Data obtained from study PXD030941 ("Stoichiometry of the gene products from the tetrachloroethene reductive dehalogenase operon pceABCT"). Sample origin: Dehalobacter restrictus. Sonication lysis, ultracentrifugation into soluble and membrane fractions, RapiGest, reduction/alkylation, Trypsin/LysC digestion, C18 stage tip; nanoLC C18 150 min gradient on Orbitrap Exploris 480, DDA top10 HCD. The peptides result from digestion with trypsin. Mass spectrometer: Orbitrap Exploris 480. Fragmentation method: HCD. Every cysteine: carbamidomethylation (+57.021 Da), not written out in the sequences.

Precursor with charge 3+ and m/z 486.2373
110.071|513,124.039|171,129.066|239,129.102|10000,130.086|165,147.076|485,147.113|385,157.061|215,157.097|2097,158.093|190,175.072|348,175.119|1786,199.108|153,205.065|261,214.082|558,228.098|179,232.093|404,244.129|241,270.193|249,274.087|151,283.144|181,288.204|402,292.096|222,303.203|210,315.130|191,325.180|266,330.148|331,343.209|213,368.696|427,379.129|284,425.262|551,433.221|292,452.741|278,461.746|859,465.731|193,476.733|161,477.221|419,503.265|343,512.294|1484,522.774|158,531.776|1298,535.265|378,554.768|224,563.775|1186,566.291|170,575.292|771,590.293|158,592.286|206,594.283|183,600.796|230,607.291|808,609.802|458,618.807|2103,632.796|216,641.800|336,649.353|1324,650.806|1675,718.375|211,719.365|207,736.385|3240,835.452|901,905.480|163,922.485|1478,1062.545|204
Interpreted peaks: y_1 +R 175.119; y_2 +I 288.204; y_3 +H 425.262; y_4 +S 512.294; y_5 +H 649.353; y_5²⁺ 325.180; y_6 +S 736.385; y_6²⁺ 368.696; y_7 +V 835.452; y_8 +S 922.485; y_8²⁺ 461.746; y_9²⁺ +M(ox) 535.265; y_10²⁺ +G 563.775; y_11²⁺ +S 607.291; y_12²⁺ +S 650.806; b_2 +GV 157.097; b_3 +S 244.129; b_13²⁺ 641.800; y_1-NH3 158.093; y_2-H2O 270.193; y_6-H2O 718.375; y_6-NH3 719.365; y_8-H2O²⁺ 452.741; y_9-CH4SO²⁺ 503.265; y_10-CH4SO 1062.545; y_10-CH4SO²⁺ 531.776; y_10-H2O²⁺ 554.768; y_11-CH4SO²⁺ 575.292; y_12-CH4SO²⁺ 618.807; b_13-H2O²⁺ 632.796; a_2 129.102; int. SS-CO 147.076; int. SS-H2O 157.061; int. SS 175.072; int. GM(ox) 205.065; int. SSG-H2O 214.082; int. SSG 232.093; int. SGM(ox)-H2O 274.087; int. SGM(ox) 292.096; int. SSGM(ox) 379.129; Imm-H 110.071
Putative IDs:
1. GVSSGM(ox)SVSHSHIR | near certain
Chemical formula: C58H97N21O21S; Explained intensity: 88%; Protein's organism: Dehalobacter restrictus